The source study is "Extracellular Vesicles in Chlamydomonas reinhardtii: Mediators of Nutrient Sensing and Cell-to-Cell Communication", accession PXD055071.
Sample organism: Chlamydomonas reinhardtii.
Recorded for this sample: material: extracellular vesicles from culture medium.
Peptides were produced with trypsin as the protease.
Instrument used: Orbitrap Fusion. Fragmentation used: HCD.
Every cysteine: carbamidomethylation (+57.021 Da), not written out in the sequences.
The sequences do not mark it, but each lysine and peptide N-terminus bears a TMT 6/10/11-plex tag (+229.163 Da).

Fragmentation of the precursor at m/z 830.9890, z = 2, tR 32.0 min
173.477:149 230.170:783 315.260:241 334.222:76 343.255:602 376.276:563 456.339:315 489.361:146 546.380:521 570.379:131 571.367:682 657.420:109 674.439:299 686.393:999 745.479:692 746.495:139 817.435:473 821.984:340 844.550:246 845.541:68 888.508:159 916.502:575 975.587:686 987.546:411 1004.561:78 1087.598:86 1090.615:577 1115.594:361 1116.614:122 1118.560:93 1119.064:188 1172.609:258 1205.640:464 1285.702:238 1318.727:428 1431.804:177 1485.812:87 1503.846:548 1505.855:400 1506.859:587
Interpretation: LIDDMVAQGLK
Assignment confidence: near certain
Chemical formula: C68[13C]8H131N15[15N]2O21S; Error: -0.0 ppm; Matched intensity: 80%; Backbone bonds with an ion: 10 of 10; Organism: Chlamydomonas reinhardtii; Observed mass: 1659.963 Da
Ions assigned:
| m/z | ion |
|---|---|
| 376.276 | y1 +K |
| 489.361 | y2 +L |
| 546.380 | y3 +G |
| 674.439 | y4 +Q |
| 745.479 | y5 +A |
| 844.550 | y6 +V |
| 975.587 | y7 +M |
| 1090.615 | y8 +D |
| 1205.640 | y9 +D |
| 1318.727 | y10 +I |
| 343.255 | b1 +L |
| 456.339 | b2 +I |
| 571.367 | b3 +D |
| 686.393 | b4 +D |
| 817.435 | b5 +M |
| 916.502 | b6 +V |
| 987.546 | b7 +A |
| 1115.594 | b8 +Q |
| 1172.609 | b9 +G |
| 1285.702 | b10 +L |
| 657.420 | y4-NH3 |
| 315.260 | a1 |
| 888.508 | a6 |
| 1087.598 | a8 |
| 821.984 | prec-H2O^2 |
| 230.170 | tag ion |